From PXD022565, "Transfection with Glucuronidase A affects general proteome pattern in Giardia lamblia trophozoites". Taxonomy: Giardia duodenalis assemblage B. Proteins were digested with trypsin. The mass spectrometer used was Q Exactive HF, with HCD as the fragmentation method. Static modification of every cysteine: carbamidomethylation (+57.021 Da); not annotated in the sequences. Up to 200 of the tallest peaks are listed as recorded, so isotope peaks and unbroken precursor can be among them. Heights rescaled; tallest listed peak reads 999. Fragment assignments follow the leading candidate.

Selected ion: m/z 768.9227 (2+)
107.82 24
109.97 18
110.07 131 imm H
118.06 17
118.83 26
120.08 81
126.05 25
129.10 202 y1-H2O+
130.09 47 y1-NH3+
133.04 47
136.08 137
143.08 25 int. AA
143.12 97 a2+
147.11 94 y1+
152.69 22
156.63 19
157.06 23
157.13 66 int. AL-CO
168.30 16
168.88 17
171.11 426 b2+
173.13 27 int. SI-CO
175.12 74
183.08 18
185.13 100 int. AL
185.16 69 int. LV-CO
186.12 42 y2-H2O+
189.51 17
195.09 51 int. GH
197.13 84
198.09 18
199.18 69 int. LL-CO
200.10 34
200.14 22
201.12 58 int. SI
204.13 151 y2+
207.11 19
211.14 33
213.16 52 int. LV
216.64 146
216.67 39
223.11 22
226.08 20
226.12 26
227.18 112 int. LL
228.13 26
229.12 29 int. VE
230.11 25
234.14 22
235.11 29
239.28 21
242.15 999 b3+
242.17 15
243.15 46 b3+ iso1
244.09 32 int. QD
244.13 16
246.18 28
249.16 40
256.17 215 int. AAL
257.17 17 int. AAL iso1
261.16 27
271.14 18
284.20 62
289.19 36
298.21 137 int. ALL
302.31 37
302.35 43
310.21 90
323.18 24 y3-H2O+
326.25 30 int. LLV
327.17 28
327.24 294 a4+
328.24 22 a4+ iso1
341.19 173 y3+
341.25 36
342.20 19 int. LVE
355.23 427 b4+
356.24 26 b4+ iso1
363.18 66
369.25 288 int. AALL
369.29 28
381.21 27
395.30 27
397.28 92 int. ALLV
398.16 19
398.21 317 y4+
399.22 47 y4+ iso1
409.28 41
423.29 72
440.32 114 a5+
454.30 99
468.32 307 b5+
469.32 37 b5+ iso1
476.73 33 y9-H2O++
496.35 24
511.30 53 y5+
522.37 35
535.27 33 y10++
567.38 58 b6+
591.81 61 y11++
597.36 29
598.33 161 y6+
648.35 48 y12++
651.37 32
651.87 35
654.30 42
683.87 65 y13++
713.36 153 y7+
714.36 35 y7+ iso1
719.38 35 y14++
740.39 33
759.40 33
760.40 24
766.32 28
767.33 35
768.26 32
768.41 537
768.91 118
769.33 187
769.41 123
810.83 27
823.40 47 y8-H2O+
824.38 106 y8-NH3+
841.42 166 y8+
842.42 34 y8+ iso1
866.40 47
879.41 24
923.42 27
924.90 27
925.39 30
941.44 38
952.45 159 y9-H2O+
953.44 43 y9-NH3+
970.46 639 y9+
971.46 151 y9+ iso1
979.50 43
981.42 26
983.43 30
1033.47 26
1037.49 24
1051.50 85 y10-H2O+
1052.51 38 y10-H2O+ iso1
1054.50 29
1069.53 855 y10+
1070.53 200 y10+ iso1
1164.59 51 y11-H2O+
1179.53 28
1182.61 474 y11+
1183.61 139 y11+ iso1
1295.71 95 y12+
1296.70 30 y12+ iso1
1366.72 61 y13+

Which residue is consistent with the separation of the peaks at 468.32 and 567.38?
Observed 99.06, residue mass 99.07, matched to valine (V).

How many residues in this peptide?
Residues: 15.

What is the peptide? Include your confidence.
* VAALLVEQDSIGHGK - 0.99

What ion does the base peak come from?
The ion at m/z 242.15 is b3+, corresponding to the first 3 residues (VAA), charge 1+.

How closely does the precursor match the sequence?
The theoretical value, m/z 768.9227, yields a relative error of +0.1 ppm.

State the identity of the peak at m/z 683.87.
m/z 683.87 is identified as y13++, representing the last 13 residues (ALLVEQDSIGHGK), charge 2+.